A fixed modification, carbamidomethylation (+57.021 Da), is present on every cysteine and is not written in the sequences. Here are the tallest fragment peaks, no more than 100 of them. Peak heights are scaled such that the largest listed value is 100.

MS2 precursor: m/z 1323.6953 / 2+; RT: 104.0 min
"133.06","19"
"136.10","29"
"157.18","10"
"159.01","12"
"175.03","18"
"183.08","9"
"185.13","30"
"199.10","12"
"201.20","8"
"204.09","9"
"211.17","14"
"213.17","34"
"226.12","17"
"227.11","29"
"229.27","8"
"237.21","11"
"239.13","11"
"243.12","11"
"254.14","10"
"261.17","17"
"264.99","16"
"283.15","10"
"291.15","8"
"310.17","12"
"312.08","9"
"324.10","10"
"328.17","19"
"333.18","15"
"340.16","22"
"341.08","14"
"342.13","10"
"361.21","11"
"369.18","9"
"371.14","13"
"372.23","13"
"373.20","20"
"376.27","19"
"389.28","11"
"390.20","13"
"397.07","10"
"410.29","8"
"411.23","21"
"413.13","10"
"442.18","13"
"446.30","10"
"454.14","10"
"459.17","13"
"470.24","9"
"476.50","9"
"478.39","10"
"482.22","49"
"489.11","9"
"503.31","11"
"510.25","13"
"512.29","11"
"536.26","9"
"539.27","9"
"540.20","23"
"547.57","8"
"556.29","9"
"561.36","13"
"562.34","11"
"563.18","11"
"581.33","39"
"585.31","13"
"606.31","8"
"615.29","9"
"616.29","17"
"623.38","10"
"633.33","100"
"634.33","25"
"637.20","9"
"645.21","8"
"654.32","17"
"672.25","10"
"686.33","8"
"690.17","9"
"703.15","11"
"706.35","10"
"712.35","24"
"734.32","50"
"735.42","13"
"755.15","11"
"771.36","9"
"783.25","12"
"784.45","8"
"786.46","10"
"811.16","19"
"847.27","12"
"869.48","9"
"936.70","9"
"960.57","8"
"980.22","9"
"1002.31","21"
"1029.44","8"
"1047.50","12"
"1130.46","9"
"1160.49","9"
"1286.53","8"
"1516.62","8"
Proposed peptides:
#1 VLYTPEIAENPQMLSLLTPFQNK (0.99)
Modified residues: none; Molecular formula: C121H192N28O36S; Calculated mass: 2645.3775 Da; Precursor error: -0.5 ppm; Matched intensity: 31%; Bond coverage: 10 of 22; Measured neutral mass: 2645.376 Da; Order not fixed by the main ion series: V1-L2, T4-N10, P11-L14, N22-K23
Annotated peaks: Imm-Y 136.10; a2 185.13; b2 213.17; y2-H2O 243.12; y2 261.17; y3-NH3 372.23; b3 376.27; y3 389.28; b4-H2O 459.17; y4 536.26; b5-H2O 556.29; y5-H2O 615.29; y5-NH3 616.29; y5 633.33; y5 isotope 634.33; y6 734.32; y6 isotope 735.42; b8-H2O 869.48; y8 960.57; y9 1047.50; b10 1130.46

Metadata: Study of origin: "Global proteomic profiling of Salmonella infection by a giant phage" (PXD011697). Origin (species): Salmonella phage SPN3US. Sample details: material: cells; medium: M9CA medium with glucose. Protease for the digest: trypsin. What were the spectra measured on? Orbitrap Fusion Lumos. Fragment tolerance: 0.5 m/z.